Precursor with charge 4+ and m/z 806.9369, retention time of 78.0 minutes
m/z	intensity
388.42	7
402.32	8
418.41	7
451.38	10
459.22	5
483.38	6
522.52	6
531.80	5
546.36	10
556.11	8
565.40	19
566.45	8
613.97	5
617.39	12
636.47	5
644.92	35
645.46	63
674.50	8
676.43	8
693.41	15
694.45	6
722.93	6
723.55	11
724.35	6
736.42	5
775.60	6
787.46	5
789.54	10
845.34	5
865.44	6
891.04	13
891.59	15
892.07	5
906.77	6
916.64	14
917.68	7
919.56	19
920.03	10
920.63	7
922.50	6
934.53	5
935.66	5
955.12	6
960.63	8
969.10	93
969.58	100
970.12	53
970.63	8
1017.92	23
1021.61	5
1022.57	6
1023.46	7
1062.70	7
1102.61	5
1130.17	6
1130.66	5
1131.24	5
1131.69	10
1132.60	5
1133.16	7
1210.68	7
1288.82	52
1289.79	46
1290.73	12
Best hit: [TMTpro]-IQAGEIGEMK[TMTpro]DGVPEGAQLQGPVHR (almost certain, 99%)
Modifications: a TMTpro tag on the N-terminus and a TMTpro tag on K10; Elemental formula: C127[13C]14H232N36[15N]4O43S; Theoretical neutral mass: 3223.7269 Da; Precursor mass error: -2.6 ppm; Matched intensity: 48%; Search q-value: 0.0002; From protein: Y-box-binding protein 3 (YBX3, P16989); Residues: 259-283
Labelled peaks:
402.32 → b5²⁺
418.41 → b1
531.80 → y10²⁺
546.36 → b2
565.40 → y5
566.45 → y5 13C
617.39 → b3
644.92 → y12²⁺
674.50 → b4
676.43 → y6-NH3
693.41 → y6
722.93 → y14²⁺
789.54 → y7-NH3
891.04 → b11²⁺
916.64 → b6
917.68 → b6 13C
919.56 → b12²⁺
934.53 → y8
969.10 → b13²⁺
1017.92 → b14²⁺ or b24³⁺
1062.70 → y10
1102.61 → b8
1288.82 → y12
1289.79 → y12 13C

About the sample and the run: Organism of origin: Homo sapiens. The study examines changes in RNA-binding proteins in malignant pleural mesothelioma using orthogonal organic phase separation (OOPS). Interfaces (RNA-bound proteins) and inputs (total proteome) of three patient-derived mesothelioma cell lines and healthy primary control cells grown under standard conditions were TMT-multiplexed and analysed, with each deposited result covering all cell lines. Sample conditions: material: cultured cells; extract: OOPS interface (RNA-bound proteins); mixed conditions: mesothelioma patient-derived cell lines 7T, 8T, 13T and healthy primary control cells. Proteins were proteolysed with trypsin. Tandem mass spectra were obtained on Orbitrap Fusion Lumos by means of CID fragmentation. Fragment m/z values are accurate only to about 0.5.